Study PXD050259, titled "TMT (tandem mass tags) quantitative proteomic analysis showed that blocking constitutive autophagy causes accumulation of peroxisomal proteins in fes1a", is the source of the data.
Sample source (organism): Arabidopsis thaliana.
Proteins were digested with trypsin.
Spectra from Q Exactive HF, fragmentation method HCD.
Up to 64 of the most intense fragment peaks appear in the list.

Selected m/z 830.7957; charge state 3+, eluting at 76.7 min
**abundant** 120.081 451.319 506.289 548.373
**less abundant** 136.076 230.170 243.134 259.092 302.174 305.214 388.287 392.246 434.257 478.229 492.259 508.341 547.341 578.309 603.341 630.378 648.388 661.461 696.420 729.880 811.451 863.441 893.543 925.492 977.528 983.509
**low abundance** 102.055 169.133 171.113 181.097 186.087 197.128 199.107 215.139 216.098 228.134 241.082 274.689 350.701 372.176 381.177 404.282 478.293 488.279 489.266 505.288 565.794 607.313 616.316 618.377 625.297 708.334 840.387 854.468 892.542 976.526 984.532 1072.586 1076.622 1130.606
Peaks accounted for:
451.32,y1
548.37,y2
274.69,y2^2+
661.46,y3
630.38,y8^2+
392.25,b1
506.29,b2
603.34,b3
854.47,b6
983.51,b7
984.53,y15-NH3^2+
488.28,b2-H2O
489.27,b2-NH3
478.29,a2
215.14,int. LE-CO
216.10,int. TN
228.13,int. NL
241.08,int. EE-H2O
243.13,int. LE
259.09,int. EE
372.18,int. LEE
381.18,int. PPGE
478.23,int. PPPGE
625.30,int. PPPGEF
102.06,immonium E
120.08,immonium F
305.21,whole tag
Likeliest peptide: [TMTpro]-SNPPPGEFTNLEEILPK[TMTpro]
Confidence in the match: 0.99
Close rivals: -
Modified residues: a TMTpro tag on the N-terminus and a TMTpro tag on K17
Molecular formula: C101[13C]14H182N22[15N]4O34
Calculated monoisotopic mass: 2489.3663 Da
Precursor mass error: -0.4 ppm
Matched intensity: 62%
Cleavages seen: 9 of 16
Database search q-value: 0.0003
Residues whose order the peaks leave open: P4-G6, F8-T9, N10-I14